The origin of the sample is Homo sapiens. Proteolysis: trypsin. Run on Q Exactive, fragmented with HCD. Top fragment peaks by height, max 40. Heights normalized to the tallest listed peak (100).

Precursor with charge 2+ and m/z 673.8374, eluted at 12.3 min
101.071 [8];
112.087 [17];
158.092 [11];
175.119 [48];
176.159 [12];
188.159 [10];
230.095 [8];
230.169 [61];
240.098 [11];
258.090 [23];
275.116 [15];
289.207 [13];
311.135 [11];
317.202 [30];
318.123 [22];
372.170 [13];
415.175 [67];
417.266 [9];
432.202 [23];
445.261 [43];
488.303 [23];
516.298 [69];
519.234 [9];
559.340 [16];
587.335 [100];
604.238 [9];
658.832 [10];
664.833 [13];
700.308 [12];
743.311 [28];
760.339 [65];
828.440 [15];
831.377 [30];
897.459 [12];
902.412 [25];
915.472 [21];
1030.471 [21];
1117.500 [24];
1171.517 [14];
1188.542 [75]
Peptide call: (tmt)-SQAAPGSSPC(cam)R [confident, 99%]
Elemental formula: C51[13C]4H92N17[15N]O19S
Precursor error: -0.7 ppm
Matched intensity: 79%
Bonds covered: 7 of 10
Protein: Actin filament-associated protein 1 (AFAP1, Q8N556)
Fragment annotation:
| m/z | ion |
|---|---|
| 587.335 | b4 |
| 516.298 | b3 |
| 415.175 | y3-NH3 |
| 760.339 | y7 |
| 230.169 | whole tag |
| 175.119 | y1 |
| 445.261 | b2 |
| 317.202 | b1 |
| 831.377 | y8 |
| 743.311 | y7-NH3 |
| 902.412 | y9 |
| 432.202 | y3 |
| 488.303 | a3 |
| 258.090 | internal PC(cam) |
| 318.123 | y2-NH3 |
| 1030.471 | y10 |
| 915.472 | b8 |
| 112.087 | imm. R-NH3 |
| 559.340 | a4 |
| 828.440 | b7 |
| 289.207 | a1 |
| 664.833 | precursor-H2O 2+ |
| 897.459 | b8-H2O |
| 158.092 | y1-NH3 |
| 519.234 | y4 |
| 417.266 | a2 |
| 230.095 | internal PC(cam)-CO |
| 101.071 | imm. Q |